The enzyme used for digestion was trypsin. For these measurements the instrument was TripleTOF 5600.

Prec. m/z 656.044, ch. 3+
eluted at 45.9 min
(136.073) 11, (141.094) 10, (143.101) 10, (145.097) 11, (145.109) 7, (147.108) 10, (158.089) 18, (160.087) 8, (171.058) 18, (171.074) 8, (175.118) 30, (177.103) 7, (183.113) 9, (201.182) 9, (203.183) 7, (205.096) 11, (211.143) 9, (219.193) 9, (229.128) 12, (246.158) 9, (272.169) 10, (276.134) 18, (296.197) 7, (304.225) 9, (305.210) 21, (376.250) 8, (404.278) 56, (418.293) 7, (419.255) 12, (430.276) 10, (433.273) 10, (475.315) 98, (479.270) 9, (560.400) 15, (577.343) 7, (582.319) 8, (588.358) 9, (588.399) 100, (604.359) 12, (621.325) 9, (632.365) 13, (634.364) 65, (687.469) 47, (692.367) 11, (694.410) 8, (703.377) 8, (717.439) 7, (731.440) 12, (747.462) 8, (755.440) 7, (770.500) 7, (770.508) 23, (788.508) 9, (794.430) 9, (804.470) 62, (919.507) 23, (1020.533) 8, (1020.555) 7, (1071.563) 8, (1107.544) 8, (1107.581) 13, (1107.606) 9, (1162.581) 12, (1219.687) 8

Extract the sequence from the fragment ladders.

Precursor at m/z 656.044 and 3+, hence neutral mass 1965.110 Da.

y series from the C-terminal end, starting value H2O + H+ (19.018):
y1 175.118: +156.100 = R
y2 246.158: +71.040 = A
y4 430.276: +184.118 = tentatively A + L/I, order unknown
y5 577.343: +147.067 = F
y6 634.364: +57.021 = G
y7 747.462: +113.098 = L/I
y8 804.470: +57.008 = G
y9 919.507: +115.037 = D
y10 1020.555: +101.048 = T
y11 1107.581: +87.026 = S
MH+ exceeds the last y ion by 858.54, corresponding to an open gap

b series read N-terminus first; origin at a proton (1.007):
b1 404.278: +403.271 = V with the terminal +304.21
b2 475.315: +71.037 = A
b3 588.399: +113.084 = L/I
b4 687.469: +99.070 = V
b5 788.508: +101.039 = T
b? 1219.687: +431.179 = an open gap

b 788.508 plus y 1107.581 differs from the neutral mass plus two protons by 71.04 = A

Reading, N- to C-terminus: (+304.21)-VALVTASTDGLGF(184.118 Da)AR (unresolved stretches are given as masses). I and L are not distinguished.

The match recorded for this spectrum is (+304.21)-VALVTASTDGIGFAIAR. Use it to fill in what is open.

184.118: AI, 184.121 by calculation
Its calculated mass is 1965.120 Da, and the precursor gives 1965.110.

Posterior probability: 0.99
Peak annotations:
b3: 588.399
b2: 475.315
y6: 634.364
y8: 804.470
b1: 404.278
b4: 687.469
y1: 175.118
b5-H2O: 770.508
y9: 919.507
tag ion: 305.210
internal GFA: 276.134
a3: 560.400
y11: 1107.581
y2-NH3: 229.128
internal GF: 205.096
y4: 430.276
y2: 246.158
b5: 788.508
b10: 1219.687
y7: 747.462
y5: 577.343
y10: 1020.555
internal GF-CO: 177.103